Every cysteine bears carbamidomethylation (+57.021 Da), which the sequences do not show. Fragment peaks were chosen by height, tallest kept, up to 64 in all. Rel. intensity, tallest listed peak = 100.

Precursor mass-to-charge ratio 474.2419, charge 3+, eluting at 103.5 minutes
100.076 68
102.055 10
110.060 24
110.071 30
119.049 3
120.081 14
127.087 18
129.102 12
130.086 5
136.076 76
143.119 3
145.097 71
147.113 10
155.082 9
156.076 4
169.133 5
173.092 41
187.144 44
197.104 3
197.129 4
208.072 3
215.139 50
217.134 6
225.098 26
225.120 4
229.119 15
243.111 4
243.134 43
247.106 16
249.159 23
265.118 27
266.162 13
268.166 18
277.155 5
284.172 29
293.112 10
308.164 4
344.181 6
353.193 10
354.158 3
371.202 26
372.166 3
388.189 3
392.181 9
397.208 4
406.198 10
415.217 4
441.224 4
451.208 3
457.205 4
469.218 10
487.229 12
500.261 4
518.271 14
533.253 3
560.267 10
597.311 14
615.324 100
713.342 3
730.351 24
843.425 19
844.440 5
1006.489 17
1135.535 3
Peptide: ATLEYLDPFSHK [99%]
Modified residues: none; Formula: C66H97N15O20; Calculated mass: 1419.7034 Da; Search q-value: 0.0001; Precursor neutral mass: 1419.704 Da
Peak assignments: 102.055 (Imm-E); 110.071 (Imm-H); 120.081 (Imm-F); 129.102 (y1-H2O); 130.086 (y1-NH3); 136.076 (Imm-Y); 145.097 (a2); 147.113 (y1); 155.082 (b2-H2O); 173.092 (b2); 187.144 (TL-CO internal); 197.104 (SH-CO internal); 197.129 (TL-H2O internal); 215.139 (TL internal); 225.098 (SH internal); 225.120 (LE-H2O internal); 229.119 (LD internal); 243.134 (LE internal); 249.159 (YL-CO internal); 265.118 (EY-CO internal); 266.162 (y2-H2O); 268.166 (b3-H2O); 277.155 (YL internal); 284.172 (y2); 293.112 (EY internal); 308.164 (y5²⁺); 344.181 (TLE internal); 353.193 (y3-H2O); 371.202 (y3); 372.166 (FSH internal); 392.181 (YLD internal); 397.208 (b4-H2O); 406.198 (LEY internal); 415.217 (b4); 469.218 (PFSH internal); 500.261 (y4-H2O); 518.271 (y4); 560.267 (b5-H2O); 597.311 (y5-H2O); 615.324 (y5); 730.351 (y6); 843.425 (y7); 1006.489 (y8); 1135.535 (y9)

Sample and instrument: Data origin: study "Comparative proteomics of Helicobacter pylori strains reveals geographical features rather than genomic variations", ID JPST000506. Sample details: organism: Helicobacter pylori. Digestion was done with trypsin.